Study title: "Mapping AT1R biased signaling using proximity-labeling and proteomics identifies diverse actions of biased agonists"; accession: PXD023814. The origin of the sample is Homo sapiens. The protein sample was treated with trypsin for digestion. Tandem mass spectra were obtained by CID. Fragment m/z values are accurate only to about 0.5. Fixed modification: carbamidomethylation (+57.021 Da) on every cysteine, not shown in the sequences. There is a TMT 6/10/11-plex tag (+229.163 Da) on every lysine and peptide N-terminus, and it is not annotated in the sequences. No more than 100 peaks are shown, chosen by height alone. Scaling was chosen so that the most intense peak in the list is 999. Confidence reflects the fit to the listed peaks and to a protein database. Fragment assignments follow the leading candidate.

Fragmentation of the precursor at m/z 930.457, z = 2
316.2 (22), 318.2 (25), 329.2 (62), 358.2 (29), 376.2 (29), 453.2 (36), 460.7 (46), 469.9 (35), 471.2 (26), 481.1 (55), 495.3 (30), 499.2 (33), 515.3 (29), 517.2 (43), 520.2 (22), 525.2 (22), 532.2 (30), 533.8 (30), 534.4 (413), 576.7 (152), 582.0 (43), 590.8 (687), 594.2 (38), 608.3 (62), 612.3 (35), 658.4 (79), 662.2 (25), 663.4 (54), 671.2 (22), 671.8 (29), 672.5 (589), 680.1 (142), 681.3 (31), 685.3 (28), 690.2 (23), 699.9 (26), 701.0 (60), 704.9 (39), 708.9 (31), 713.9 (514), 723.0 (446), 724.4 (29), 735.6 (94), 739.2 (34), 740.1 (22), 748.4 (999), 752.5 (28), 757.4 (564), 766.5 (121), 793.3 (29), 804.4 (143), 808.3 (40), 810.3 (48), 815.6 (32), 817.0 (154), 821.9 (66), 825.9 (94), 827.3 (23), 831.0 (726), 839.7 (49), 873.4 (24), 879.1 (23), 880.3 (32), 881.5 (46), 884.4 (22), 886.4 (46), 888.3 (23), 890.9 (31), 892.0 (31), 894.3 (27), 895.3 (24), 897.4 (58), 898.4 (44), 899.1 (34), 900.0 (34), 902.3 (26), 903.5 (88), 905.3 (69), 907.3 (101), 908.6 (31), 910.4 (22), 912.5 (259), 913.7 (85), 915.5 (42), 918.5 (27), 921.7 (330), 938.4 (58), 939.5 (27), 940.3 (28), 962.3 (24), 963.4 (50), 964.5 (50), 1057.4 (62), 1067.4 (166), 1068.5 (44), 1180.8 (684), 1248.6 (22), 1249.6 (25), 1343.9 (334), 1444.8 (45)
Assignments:
ion	m/z
y2	329.2
b1	358.2
b2	495.3
y4	517.2
b7++	534.4
b8++	590.8
b3	608.3
y5-H2O	662.2
b9++	672.5
y5	680.1
y5 iso1	681.3
b10++ or b4	723.0
b11++	766.5
b5	810.3
parent-H2O++	921.7
b6	938.4
b6 iso1	939.5
b7	1067.4
b7 iso1	1068.5
Best match: QHLDSQEIYTSFY (confident)
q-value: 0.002; Organism: Homo sapiens; Neutral mass: 1858.899 Da; Specificity: one end was not made by the enzyme; Stretches of unproven order: D4-S5, T10-S11, F12-Y13